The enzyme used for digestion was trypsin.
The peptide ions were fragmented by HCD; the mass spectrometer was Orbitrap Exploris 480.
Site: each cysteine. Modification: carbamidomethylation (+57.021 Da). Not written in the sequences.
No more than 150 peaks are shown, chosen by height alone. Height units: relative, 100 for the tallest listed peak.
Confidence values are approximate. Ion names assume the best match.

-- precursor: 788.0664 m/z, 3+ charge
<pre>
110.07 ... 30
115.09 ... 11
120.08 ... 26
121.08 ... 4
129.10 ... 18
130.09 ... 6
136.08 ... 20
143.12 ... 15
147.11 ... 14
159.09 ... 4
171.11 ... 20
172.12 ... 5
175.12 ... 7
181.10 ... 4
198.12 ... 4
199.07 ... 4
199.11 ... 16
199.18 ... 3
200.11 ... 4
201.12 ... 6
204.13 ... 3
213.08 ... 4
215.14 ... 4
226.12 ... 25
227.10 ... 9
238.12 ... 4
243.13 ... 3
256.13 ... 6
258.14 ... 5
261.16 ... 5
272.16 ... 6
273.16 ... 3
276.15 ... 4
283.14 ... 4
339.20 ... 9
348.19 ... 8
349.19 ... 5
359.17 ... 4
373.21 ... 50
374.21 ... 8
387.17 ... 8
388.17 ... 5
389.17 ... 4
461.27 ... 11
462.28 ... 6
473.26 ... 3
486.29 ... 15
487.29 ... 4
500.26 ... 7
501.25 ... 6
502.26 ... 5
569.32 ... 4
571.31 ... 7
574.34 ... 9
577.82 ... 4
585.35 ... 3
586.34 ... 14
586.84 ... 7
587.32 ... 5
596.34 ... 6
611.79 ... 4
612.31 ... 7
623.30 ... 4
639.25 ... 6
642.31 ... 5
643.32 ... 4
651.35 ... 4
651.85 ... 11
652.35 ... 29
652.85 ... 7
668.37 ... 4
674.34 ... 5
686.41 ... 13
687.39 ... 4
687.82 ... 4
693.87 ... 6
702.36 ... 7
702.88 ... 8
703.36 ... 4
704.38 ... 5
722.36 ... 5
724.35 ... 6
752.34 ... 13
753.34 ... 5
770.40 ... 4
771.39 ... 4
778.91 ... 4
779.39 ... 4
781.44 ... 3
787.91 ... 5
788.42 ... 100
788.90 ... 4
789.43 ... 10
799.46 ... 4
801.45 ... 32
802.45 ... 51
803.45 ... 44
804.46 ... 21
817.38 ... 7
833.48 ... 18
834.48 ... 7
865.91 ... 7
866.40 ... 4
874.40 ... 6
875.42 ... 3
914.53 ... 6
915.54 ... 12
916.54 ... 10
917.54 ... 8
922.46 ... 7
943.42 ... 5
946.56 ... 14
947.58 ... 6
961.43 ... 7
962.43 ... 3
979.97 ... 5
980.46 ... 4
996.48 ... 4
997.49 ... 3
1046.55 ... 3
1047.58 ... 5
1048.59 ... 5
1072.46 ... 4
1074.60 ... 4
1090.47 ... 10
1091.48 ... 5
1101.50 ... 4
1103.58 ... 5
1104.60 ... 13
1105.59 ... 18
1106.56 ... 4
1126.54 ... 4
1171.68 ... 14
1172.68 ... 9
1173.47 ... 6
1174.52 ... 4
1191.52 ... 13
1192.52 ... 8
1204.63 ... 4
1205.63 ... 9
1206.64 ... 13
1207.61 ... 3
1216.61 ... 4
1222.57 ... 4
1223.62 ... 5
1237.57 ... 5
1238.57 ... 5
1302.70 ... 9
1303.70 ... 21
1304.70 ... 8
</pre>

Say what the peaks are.
147.11 y1 +K, 276.15 y2 +E, 373.21 y3 +P, 486.29 y4 +L, 686.41 y6 +TV, 833.48 y7 +F, 946.56 y8 +L, 1171.68 y10 +PQ, 586.34 y10^2, 996.48 y18^2, 571.31 b5, 702.36 b6 +M, 817.38 b7 +D, 874.40 b8 +G, 961.43 b9 +S, 1090.47 b10 +E, 1191.52 b11 +T, 129.10 y1-H2O, 130.09 y1-NH3, 258.14 y2-H2O, 577.82 y10-NH3^2, 943.42 b9-H2O, 1072.46 b10-H2O, 339.20 PQL internal, 348.19 FTV internal, 461.27 LFTV internal, 587.32 PQLFT internal, 120.08 immonium F, 121.08 immonium F+i, 374.21 y3+i, 462.28 LFTV internal+i, 586.84 y10^2+i, 703.36 b6+i, 834.48 y7+i, 962.43 b9+i, 1091.48 b10+i, 1172.68 y10+i, 1192.52 b11+i

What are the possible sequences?
KIEEAMDGSETPQLFTVLPEK
Confidence in the match: secure, 99%
Alternatives: none found